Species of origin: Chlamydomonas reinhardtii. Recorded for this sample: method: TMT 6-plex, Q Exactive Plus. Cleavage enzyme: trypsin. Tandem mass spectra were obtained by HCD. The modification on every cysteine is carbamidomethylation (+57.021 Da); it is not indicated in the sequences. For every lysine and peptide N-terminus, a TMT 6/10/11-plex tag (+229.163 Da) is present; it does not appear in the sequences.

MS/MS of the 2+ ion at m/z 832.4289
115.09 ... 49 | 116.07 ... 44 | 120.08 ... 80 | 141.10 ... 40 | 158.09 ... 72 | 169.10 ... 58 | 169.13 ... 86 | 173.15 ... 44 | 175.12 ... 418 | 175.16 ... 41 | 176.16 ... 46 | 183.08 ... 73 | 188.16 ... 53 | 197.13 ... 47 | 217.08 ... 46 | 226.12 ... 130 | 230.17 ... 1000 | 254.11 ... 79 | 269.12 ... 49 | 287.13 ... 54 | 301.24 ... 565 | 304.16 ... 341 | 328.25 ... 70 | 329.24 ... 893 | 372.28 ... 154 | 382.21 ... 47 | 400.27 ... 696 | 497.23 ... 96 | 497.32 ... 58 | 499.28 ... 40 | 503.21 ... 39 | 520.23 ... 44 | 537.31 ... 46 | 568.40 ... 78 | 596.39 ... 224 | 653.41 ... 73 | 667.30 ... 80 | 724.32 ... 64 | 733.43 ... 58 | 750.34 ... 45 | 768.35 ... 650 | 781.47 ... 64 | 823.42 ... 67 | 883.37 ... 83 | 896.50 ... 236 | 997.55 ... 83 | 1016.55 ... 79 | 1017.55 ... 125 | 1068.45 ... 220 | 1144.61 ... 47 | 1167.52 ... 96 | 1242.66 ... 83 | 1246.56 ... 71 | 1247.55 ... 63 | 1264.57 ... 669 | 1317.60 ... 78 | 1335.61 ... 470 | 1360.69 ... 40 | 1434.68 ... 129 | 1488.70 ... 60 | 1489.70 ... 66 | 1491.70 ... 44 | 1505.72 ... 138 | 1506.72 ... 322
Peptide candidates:
#1 VAPVGQDTFSEER, 0.99
PTMs: only the fixed ones | Molecular formula: C69[13C]4H115N18[15N]O25 | Explained intensity: 81% | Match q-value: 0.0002 | Protein match: Trichohyalin-plectin-homology domain-containing protein (CHLRE_02g078550v5, A0A2K3E0E3) | Position in protein: 19-31 | Organism: Chlamydomonas reinhardtii | Precursor neutral mass: 1662.843 Da | Order not fixed by the main ion series: S10-E11
Peak identities: y1 = 175.12, y2 = 304.16, y4 = 520.23, y5 = 667.30, y6 = 768.35, y7 = 883.37, y9 = 1068.45, y10 = 1167.52, y11 = 1264.57, y12 = 1335.61, b1 = 329.24, b2 = 400.27, b3 = 497.32, b4 = 596.39, b5 = 653.41, b6 = 781.47, b7 = 896.50, b8 = 997.55, b9 = 1144.61, b11 = 1360.69, y1-NH3 = 158.09, y2-NH3 = 287.13, y4-NH3 = 503.21, y6-H2O = 750.34, y11-H2O = 1246.56, y11-NH3 = 1247.55, y12-H2O = 1317.60, a1 = 301.24, a2 = 372.28, a4 = 568.40, precursor-H2O²⁺ = 823.42, int(AP-CO) = 141.10, int(AP) = 169.10, int(PV-CO) = 169.13, int(PV) = 197.13, int(DT) = 217.08, int(PVGQ) = 382.21, int(PVGQD) = 497.23, immonium F = 120.08, tag ion = 230.17